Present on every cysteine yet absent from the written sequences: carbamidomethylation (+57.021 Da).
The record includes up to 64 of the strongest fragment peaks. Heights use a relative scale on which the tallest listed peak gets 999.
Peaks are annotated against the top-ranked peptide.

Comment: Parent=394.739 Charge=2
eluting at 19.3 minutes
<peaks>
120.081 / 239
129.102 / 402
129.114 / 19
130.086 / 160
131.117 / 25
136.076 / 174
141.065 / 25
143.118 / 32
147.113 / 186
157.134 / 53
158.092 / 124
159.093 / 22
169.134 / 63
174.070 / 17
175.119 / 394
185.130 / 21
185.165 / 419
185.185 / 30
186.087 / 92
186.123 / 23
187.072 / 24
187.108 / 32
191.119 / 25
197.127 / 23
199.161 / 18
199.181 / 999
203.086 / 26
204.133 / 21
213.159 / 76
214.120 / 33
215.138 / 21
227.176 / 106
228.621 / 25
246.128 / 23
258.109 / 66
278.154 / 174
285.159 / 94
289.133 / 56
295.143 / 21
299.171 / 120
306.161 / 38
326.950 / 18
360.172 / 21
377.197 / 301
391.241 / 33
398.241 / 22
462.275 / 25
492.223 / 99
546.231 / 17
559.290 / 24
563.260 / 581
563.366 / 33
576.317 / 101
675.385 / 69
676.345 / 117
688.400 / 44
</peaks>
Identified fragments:
mz,ion
147.113,y1 +K
278.154,y2 +M
391.241,y3 +I
462.275,y4 +A
576.317,y5 +N
675.385,y6 +V
213.159,b2 +IV
398.241,b4 +NA
129.102,y1-18
130.086,y1-17
559.290,y5-17
185.165,a2
299.171,internal NAI
Candidate: IVNAIMK
Confidence: 99%
PTMs: none | Formula: C35H65N9O9S | Calculated mass: 787.4626 Da | Intensity explained: 30% | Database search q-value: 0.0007 | Precursor neutral mass: 787.463 Da | Order not shown by the fragments: none

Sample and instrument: Cleavage enzyme: trypsin. Recorded with HCD fragmentation (instrument: Q Exactive HF).